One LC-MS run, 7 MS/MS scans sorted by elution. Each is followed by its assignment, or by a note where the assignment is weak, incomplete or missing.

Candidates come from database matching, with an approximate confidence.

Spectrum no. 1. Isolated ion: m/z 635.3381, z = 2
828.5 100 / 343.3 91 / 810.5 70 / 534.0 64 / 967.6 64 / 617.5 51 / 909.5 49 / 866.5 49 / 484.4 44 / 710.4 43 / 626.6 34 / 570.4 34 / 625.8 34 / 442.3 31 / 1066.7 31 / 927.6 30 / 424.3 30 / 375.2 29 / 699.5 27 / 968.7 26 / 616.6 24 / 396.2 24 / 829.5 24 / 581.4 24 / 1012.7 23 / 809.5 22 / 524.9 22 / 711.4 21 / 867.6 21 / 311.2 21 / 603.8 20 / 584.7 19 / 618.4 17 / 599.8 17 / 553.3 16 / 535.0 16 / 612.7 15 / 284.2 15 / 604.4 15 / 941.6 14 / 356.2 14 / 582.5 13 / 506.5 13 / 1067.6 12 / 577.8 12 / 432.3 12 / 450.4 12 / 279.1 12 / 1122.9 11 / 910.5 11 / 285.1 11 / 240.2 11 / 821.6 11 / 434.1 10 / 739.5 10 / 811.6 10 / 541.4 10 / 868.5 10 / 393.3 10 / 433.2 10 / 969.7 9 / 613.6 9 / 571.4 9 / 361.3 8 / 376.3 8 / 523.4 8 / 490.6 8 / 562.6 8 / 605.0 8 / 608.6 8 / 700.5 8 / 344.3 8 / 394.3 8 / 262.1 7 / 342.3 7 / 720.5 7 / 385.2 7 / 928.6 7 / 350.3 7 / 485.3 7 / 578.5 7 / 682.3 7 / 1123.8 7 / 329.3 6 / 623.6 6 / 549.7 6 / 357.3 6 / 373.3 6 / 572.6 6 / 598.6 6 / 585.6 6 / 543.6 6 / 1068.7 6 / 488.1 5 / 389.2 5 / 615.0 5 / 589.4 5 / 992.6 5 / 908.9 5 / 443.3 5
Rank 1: EQAIEEGAVPVK
Match probability: 0.99
Bonds covered: 6 of 11
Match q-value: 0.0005
Peak assignments: 240.2 [b2-H2O], 311.2 [b3-H2O], 329.3 [b3], 343.3 [y3], 350.3 [y7 2+], 424.3 [b4-H2O or y4-H2O], 442.3 [y4 or b4], 553.3 [b5-H2O], 570.4 [y6], 626.6 [prec-H2O 2+], 699.5 [y7], 828.5 [y8], 829.5 [y8 iso1], 927.6 [b9], 928.6 [b9 iso1], 941.6 [y9], 1012.7 [y10]

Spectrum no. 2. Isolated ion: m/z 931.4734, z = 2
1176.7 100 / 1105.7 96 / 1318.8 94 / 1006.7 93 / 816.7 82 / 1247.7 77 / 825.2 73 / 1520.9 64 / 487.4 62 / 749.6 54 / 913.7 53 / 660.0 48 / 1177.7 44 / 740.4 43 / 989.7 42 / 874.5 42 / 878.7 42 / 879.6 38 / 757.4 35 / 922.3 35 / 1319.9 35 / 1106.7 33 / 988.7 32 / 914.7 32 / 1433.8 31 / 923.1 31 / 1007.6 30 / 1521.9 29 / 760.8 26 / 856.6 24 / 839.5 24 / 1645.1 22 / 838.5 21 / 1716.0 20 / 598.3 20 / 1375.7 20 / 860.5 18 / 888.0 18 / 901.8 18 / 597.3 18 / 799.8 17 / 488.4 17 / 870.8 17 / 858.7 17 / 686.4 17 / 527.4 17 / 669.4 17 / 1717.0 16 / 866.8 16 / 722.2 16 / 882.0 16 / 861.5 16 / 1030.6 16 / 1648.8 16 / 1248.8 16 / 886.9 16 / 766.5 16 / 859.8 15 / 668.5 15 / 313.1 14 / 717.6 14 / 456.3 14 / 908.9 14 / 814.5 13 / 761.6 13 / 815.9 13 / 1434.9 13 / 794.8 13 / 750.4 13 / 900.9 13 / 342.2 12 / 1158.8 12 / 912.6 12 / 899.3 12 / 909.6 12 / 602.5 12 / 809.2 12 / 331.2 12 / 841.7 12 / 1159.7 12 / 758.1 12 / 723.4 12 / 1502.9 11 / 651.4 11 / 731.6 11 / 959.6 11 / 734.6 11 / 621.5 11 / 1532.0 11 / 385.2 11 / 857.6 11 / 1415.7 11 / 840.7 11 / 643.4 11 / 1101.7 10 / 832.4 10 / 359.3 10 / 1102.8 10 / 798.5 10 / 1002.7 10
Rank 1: NVQSDAAAVQEFDRLAK
Match probability: 0.99
Bonds covered: 14 of 16
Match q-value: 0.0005
Peak assignments: 342.2 [b3], 487.4 [y4], 488.4 [y4 iso1], 597.3 [b6-H2O], 598.3 [b6-NH3], 602.5 [y5], 660.0 [y12 2+], 669.4 [b7-NH3], 686.4 [b7], 717.6 [y13 2+], 740.4 [b8-NH3], 749.6 [y6], 750.4 [y6 iso1], 757.4 [b8], 825.2 [y15 2+], 838.5 [b9-H2O], 839.5 [b9-NH3], 856.6 [b9], 857.6 [b9 iso1], 858.7 [b16 2+], 860.5 [y7-H2O], 874.5 [y16 2+], 878.7 [y7], 922.3 [prec-H2O 2+], 1006.7 [y8], 1007.6 [y8 iso1], 1105.7 [y9], 1106.7 [y9 iso1], 1176.7 [y10], 1177.7 [y10 iso1], 1247.7 [y11], 1248.8 [y11 iso1], 1318.8 [y12], 1319.9 [y12 iso1], 1375.7 [b13], 1433.8 [y13], 1434.9 [y13 iso1], 1502.9 [y14-H2O], 1520.9 [y14], 1521.9 [y14 iso1], 1648.8 [y15], 1716.0 [b16], 1717.0 [b16 iso1]

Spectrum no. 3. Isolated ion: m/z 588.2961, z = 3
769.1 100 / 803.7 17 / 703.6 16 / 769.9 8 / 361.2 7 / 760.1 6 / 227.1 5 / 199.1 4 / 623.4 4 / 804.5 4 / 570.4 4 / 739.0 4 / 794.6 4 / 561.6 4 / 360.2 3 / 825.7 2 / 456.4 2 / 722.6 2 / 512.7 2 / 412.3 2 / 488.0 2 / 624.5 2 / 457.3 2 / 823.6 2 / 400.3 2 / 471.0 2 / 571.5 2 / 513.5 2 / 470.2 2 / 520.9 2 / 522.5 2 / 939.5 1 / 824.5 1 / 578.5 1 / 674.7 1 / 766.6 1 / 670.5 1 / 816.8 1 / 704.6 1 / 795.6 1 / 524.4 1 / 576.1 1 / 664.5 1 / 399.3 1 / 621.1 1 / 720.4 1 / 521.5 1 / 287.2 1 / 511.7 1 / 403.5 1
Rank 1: GVEERPDGVTVTFEVK picked at isotope +1
Match probability: 0.25
Not ruled out: none of these (prob. 0.75)
Peak assignments: 561.6 [b11-H2O 2+], 570.4 [b11 2+], 623.4 [y5], 624.5 [y5 iso1], 722.6 [y6], 739.0 [y13 2+], 794.6 [y14-H2O 2+], 803.7 [y14 2+]

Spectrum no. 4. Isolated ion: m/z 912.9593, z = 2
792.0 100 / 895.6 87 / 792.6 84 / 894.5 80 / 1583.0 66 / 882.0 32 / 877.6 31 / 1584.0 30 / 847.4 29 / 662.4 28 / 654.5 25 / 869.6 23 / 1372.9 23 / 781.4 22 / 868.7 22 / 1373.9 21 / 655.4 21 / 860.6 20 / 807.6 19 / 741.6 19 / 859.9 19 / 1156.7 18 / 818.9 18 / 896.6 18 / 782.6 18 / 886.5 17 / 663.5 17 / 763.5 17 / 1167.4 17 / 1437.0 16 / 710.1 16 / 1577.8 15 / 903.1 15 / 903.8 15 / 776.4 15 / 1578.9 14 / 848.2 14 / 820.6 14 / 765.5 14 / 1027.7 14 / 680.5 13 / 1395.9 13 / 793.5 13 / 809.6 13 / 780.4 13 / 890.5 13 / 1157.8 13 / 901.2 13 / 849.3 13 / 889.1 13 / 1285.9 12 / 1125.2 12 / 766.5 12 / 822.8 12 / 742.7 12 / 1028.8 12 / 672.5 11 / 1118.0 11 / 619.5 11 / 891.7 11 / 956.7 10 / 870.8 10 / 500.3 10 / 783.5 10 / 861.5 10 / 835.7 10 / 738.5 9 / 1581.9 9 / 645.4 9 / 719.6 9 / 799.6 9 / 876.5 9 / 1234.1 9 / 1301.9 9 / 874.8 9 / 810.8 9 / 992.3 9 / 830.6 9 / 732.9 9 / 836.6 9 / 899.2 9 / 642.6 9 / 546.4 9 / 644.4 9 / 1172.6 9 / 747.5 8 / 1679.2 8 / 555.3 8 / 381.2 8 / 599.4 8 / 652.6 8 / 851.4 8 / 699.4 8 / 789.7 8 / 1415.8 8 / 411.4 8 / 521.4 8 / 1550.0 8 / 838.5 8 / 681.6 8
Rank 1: NQPISEEAFERLYTK
Match probability: 0.99
Bonds covered: 11 of 14
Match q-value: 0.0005
Peak assignments: 411.4 [y3], 680.5 [y5], 681.6 [y5 iso1], 781.4 [b7-NH3], 792.0 [y13 2+], 809.6 [y6], 869.6 [b8], 870.8 [b8 iso1], 956.7 [y7], 1027.7 [y8], 1156.7 [y9], 1157.8 [y9 iso1], 1285.9 [y10], 1301.9 [b11], 1372.9 [y11], 1373.9 [y11 iso1], 1550.0 [a13], 1577.8 [b13], 1578.9 [b13 iso1], 1583.0 [y13], 1584.0 [y13 iso1]

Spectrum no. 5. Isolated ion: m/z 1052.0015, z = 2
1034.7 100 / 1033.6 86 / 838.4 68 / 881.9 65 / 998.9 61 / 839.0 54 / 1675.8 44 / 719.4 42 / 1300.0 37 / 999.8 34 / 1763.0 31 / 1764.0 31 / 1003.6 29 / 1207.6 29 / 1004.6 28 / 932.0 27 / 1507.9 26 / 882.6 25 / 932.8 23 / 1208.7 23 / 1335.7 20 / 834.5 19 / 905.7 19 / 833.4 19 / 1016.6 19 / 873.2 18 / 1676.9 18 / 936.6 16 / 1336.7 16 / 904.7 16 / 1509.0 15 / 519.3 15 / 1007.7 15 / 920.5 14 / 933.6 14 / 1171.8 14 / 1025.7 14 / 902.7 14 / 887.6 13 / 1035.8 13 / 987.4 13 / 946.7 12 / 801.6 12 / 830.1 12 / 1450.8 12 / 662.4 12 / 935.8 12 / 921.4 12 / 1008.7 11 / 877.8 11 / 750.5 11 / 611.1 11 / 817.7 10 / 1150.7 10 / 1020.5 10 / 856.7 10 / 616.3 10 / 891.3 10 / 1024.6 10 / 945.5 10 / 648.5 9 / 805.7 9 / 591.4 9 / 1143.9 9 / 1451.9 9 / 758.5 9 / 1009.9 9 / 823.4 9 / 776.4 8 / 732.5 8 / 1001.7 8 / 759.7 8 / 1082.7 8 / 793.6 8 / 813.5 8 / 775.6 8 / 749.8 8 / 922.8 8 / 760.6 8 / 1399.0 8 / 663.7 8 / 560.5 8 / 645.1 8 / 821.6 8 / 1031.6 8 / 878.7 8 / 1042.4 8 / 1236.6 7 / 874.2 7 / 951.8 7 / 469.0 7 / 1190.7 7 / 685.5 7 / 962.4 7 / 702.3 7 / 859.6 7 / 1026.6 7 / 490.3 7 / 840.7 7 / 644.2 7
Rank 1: QLVSPAGNQ[Deamidated]GFGLNAEEENK
Match probability: 0.55
Not ruled out: QLVSPAGN[Deamidated]QGFGLNAEEENK (prob. 0.35); QLVSPAGNQGFGLN[Deamidated]AEEENK (prob. 0.05)
Same sequence; the site is what is uncertain.
Peak assignments for the first candidate: 519.3 [y4], 648.5 [y5], 702.3 [y6-NH3], 719.4 [y6], 750.5 [b8-NH3], 833.4 [y7], 838.4 [y16 2+], 881.9 [y17 2+], 936.6 [b10-NH3], 946.7 [y8], 1003.6 [y9], 1082.7 [b11-H2O], 1150.7 [y10], 1190.7 [y11-NH3], 1207.6 [y11], 1208.7 [y11 iso1], 1450.8 [y13], 1451.9 [y13 iso1], 1507.9 [y14], 1509.0 [y14 iso1], 1675.8 [y16], 1676.9 [y16 iso1], 1763.0 [y17], 1764.0 [y17 iso1]

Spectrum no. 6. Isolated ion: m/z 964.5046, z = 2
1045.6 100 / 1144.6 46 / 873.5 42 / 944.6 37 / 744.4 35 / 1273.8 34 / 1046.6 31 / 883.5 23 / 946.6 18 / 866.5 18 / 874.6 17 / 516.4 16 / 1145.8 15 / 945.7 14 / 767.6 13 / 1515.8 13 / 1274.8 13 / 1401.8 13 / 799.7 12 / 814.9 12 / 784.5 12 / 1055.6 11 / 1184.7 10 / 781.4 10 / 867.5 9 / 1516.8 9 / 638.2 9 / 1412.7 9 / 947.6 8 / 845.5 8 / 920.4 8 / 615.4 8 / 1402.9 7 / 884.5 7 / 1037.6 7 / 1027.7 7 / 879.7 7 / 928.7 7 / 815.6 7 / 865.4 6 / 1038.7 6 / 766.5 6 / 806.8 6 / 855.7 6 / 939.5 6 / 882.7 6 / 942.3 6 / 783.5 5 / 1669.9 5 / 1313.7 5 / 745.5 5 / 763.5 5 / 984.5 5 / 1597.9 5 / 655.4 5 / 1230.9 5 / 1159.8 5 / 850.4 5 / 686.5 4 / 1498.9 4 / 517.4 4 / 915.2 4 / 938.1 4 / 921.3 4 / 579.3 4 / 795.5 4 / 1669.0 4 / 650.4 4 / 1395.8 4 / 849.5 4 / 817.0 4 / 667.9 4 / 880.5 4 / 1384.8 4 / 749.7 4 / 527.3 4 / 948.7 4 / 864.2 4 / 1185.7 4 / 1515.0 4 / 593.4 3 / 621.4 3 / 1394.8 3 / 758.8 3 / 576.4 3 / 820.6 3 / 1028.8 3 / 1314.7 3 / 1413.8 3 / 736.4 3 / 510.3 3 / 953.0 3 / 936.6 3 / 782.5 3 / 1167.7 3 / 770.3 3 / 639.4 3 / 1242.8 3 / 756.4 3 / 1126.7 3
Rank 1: VAELNQEVTAEEVNAALK
Match probability: 0.99
Bonds covered: 13 of 17
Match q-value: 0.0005
Peak assignments: 510.3 [b5-NH3], 516.4 [y5], 517.4 [y5 iso1], 527.3 [b5], 615.4 [y6], 655.4 [b6], 744.4 [y7], 745.5 [y7 iso1], 756.4 [a7], 766.5 [b7-H2O], 767.6 [b7-NH3], 784.5 [b7], 814.9 [y15 2+], 865.4 [b8-H2O], 866.5 [b8-NH3], 867.5 [b8-NH3 iso1], 873.5 [y8], 874.6 [y8 iso1], 883.5 [b8], 884.5 [b8 iso1], 944.6 [y9], 945.7 [y9 iso1], 984.5 [b9], 1037.6 [b10-H2O], 1045.6 [y10], 1046.6 [y10 iso1], 1055.6 [b10], 1126.7 [y11-H2O], 1144.6 [y11], 1145.8 [y11 iso1], 1167.7 [b11-NH3], 1184.7 [b11], 1185.7 [b11 iso1], 1273.8 [y12], 1274.8 [y12 iso1], 1313.7 [b12], 1314.7 [b12 iso1], 1394.8 [b13-H2O], 1395.8 [b13-NH3], 1401.8 [y13], 1402.9 [y13 iso1], 1412.7 [b13], 1413.8 [b13 iso1], 1515.8 [y14], 1516.8 [y14 iso1], 1597.9 [b15], 1669.0 [b16]

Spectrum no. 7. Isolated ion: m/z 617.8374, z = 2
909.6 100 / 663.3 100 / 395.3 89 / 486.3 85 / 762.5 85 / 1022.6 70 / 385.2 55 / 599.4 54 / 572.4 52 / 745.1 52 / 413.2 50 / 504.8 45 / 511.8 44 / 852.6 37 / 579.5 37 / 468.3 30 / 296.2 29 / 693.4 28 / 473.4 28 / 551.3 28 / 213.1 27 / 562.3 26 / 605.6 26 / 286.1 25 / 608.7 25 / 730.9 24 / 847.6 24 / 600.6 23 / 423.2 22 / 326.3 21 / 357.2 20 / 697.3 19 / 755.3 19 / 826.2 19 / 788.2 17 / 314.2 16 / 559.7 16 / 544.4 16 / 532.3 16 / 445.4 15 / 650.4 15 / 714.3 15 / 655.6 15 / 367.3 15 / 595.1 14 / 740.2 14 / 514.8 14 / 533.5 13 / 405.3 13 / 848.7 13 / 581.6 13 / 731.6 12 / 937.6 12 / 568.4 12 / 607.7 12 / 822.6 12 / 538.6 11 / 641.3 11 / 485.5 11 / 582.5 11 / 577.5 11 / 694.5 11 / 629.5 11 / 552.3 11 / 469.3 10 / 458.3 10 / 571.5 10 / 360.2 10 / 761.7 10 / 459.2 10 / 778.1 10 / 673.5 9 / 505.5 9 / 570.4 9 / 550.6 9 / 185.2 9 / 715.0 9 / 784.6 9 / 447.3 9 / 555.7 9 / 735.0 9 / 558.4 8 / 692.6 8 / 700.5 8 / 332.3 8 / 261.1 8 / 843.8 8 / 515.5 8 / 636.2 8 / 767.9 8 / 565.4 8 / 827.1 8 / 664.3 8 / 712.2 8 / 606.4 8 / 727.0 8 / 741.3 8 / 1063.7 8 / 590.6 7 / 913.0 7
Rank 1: VLLFVTDNE[Carbamidomethyl]K
Match probability: 0.60
Not ruled out: VLLFVTD[Carbamidomethyl]NEK (prob. 0.10); VLLFVTDNEK[Carbamidomethyl] (prob. 0.05); none of these (prob. 0.25)
Same sequence; the site is what is uncertain.
Peak assignments for the first candidate: 185.2 [a2], 213.1 [b2], 326.3 [b3], 332.3 [y5 2+], 445.4 [a4], 447.3 [y3], 473.4 [b4], 511.8 [y8 2+], 562.3 [y4], 568.4 [y9 2+], 572.4 [b5], 663.3 [y5], 664.3 [y5 iso1], 673.5 [b6], 762.5 [y6], 909.6 [y7], 1022.6 [y8]

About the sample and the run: Species of origin: Bacillus subtilis subsp. subtilis str. 168. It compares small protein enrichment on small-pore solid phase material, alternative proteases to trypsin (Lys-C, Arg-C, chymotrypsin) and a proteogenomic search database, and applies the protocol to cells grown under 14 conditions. Conditions of this sample: strain: 168 trp+; material: cells (intracellular proteins); extract: Lys-C digest; method: LTQ Orbitrap Elite, CID. Protease for the digest: trypsin. These are CID spectra. The fragment scans are low resolution (about ±0.5 m/z).